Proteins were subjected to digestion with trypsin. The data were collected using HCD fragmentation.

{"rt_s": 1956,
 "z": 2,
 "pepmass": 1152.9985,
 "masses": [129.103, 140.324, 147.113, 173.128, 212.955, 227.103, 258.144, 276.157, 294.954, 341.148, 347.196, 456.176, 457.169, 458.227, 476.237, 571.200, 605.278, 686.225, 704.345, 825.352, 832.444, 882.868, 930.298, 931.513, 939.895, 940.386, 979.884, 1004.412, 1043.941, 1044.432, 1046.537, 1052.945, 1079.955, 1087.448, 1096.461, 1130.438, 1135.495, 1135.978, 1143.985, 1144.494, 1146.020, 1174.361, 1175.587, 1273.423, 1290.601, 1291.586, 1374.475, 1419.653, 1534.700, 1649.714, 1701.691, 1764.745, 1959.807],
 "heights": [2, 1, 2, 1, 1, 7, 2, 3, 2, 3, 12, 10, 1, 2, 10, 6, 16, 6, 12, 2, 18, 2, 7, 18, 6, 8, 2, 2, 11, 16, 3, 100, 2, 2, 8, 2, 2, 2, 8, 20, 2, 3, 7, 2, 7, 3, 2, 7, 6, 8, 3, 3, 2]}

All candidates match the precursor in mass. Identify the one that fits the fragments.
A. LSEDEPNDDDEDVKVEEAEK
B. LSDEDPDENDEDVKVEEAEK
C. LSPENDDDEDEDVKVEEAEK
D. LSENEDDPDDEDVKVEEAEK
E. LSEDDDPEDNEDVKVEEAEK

Candidate C, LSPENDDDEDEDVKVEEAEK.

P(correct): 0.99
What each peak is: y(1)-H2O 129.103, y(1) 147.113, a(2) 173.128, internal-PE 227.103, y(2)-H2O 258.144, y(2) 276.157, internal-PEN 341.148, y(3) 347.196, internal-PEND 456.176, y(4)-H2O 458.227, y(4) 476.237, internal-PENDD 571.200, y(5) 605.278, internal-PENDDD 686.225, y(6) 704.345, y(14)++ 825.352, y(7) 832.444, y(15)++ 882.868, y(8) 931.513, y(16)++ 939.895, y(17)++ 1004.412, y(18)-H2O++ 1043.941, y(18)-NH3++ 1044.432, y(9) 1046.537, y(18)++ 1052.945, b(19)++ 1079.955, y(19)-H2O++ 1087.448, y(19)++ 1096.461, precursor-H2O++ 1143.985, precursor-NH3++ 1144.494, y(10) 1175.587, y(11) 1290.601, b(12) 1374.475, y(12) 1419.653, y(13) 1534.700, y(14) 1649.714, y(15) 1764.745